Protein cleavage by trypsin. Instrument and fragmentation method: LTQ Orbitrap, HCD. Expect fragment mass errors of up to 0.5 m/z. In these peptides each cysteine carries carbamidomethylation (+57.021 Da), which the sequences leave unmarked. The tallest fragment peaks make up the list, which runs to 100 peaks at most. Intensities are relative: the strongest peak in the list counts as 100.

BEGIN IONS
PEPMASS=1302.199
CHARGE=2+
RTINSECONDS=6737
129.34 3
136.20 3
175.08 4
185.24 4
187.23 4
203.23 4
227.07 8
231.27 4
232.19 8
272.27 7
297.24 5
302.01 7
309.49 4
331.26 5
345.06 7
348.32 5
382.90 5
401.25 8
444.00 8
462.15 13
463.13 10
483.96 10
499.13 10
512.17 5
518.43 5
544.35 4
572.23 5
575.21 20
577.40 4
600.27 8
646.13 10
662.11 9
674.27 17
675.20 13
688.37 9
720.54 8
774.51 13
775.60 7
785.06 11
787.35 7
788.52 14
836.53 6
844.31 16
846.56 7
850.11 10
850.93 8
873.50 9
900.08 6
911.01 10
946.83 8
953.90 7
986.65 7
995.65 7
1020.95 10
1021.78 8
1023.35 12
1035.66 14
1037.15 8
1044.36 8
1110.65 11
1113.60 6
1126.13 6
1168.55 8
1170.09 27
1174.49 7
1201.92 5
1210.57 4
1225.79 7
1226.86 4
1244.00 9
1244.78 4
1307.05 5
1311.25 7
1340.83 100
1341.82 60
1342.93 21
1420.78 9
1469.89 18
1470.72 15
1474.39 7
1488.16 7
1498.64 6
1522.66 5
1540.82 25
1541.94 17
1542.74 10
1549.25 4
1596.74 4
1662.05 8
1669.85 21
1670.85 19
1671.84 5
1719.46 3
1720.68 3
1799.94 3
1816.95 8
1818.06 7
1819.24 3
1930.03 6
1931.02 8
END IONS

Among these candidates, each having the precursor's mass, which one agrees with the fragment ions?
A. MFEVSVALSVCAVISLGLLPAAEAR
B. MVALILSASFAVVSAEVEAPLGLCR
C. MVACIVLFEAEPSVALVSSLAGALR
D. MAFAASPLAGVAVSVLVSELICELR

C, which is MVACIVLFEAEPSVALVSSLAGALR.

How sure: very high
Peak labels: {"175.08": "y(1)", "600.27": "y(6)", "774.51": "y(8)", "873.50": "y(9)", "986.65": "y(10)", "1340.83": "y(14)", "1469.89": "y(15)", "1540.82": "y(16)", "1669.85": "y(17)", "1816.95": "y(18)", "1930.03": "y(19)", "302.01": "b(3)", "462.15": "b(4)", "575.21": "b(5)", "674.27": "b(6)", "787.35": "b(7)", "1225.79": "y(13)-H2O", "1799.94": "y(18)-NH3", "444.00": "b(4)-H2O", "203.23": "a(2)", "775.60": "y(8) isotope", "1226.86": "y(13)-H2O isotope", "1341.82": "y(14) isotope", "1470.72": "y(15) isotope", "1541.94": "y(16) isotope", "1670.85": "y(17) isotope", "1818.06": "y(18) isotope", "1931.02": "y(19) isotope"}